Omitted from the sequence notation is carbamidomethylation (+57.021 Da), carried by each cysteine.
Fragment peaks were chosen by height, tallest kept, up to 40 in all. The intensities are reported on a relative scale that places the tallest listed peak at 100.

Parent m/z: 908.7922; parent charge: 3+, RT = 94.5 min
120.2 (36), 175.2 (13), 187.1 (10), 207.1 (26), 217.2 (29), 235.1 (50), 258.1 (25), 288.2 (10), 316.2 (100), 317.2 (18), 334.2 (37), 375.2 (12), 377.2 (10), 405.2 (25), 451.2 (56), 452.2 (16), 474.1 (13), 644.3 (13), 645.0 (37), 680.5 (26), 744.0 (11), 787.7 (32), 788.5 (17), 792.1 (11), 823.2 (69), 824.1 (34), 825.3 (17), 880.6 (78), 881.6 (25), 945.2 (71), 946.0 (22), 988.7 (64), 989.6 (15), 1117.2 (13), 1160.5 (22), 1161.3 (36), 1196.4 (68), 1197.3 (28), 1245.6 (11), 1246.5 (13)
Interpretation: FSVASSGLSENASQAPARPLSTN(+0.98)LYR, moderate, 75% or FSVASSGLSEN(+0.98)ASQAPARPLSTNLYR, very weak, 15%
Observed mass: 2723.355 Da
Peak labels for the first candidate:
- b3-H2O, 316.2
- y16++, 880.6
- y17++, 945.2
- y15++, 823.2
- y23++, 1196.4
- y18++, 988.7
- y3, 451.2
- b2, 235.1
- b3, 334.2
- y11++, 645.0
- Imm-F, 120.2
- y14++, 787.7
- b2-H2O, 217.2
- a2, 207.1
- y12++, 680.5
- b4, 405.2
- y22++, 1160.5
- y3 M+1, 452.2
- b5-H2O, 474.1
- y21++, 1117.2
- y1, 175.2
- b8++, 375.2
- y24++, 1245.6
- a4, 377.2

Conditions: Cleaved with trypsin. Precursor fragmentation: HCD. Fragment m/z values are accurate only to about 0.5.